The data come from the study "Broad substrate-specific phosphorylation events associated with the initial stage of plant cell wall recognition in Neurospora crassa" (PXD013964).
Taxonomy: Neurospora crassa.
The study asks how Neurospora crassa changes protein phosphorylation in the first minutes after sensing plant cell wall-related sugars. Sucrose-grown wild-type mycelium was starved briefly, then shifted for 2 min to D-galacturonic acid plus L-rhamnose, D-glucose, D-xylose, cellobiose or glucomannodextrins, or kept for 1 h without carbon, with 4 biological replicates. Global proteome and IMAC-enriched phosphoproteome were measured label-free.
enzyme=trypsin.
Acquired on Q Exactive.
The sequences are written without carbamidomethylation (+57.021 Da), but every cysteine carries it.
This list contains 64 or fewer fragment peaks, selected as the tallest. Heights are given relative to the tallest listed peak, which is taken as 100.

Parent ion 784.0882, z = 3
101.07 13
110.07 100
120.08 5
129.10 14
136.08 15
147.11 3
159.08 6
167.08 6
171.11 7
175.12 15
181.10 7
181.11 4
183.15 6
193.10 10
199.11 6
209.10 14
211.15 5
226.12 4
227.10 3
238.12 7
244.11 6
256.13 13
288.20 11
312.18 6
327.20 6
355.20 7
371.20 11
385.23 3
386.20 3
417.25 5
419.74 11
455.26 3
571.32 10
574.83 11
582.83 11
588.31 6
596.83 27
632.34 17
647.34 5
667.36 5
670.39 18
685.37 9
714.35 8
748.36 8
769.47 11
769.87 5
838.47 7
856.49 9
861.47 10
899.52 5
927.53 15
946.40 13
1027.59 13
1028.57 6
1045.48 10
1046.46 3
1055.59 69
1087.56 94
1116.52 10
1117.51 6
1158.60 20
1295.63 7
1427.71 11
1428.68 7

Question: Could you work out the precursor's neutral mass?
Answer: With 1.00728 as the proton mass, (m/z − 1.00728) × 3 = 2349.243 Da.

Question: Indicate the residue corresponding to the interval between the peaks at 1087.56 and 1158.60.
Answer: The spacing comes out at 71.04. That corresponds to alanine (A), residue mass 71.04.

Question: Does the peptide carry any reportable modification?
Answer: The answer is no.

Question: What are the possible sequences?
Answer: RVDTVVVSAQHAPEITTEELR - high

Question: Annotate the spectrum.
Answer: Q immonium = 101.07 | H immonium = 110.07 | b2-NH3 2+ = 120.08 | int SA = 159.08 | y1 = 175.12 | int HA-CO = 181.11 | int PE-CO = 199.11 | int HA = 209.10 | int PE = 227.10 | y2 = 288.20 | b3 = 371.20 | b7 2+ = 385.23 | int VSAQ = 386.20 | y3 = 417.25 | b8-H2O 2+ = 419.74 | b9-H2O 2+ = 455.26 | b5 = 571.32 | b11-NH3 2+ = 588.31 | b11 2+ = 596.83 | b12 2+ = 632.34 | y5 = 647.34 | b6 = 670.39 | b8-H2O = 838.47 | b8 = 856.49 | y7 = 861.47 | b9 = 927.53 | a10 = 1027.59 | b10 = 1055.59 | y9 = 1087.56 | y10 = 1158.60

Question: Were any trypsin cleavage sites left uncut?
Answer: Missed cleavage count: 1; located after R1.

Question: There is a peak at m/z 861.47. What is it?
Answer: The ion y7 accounts for m/z 861.47: the last 7 residues (ITTEELR), charge 1+.

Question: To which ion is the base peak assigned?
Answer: The peak at m/z 110.07 is H immonium: the immonium ion of histidine.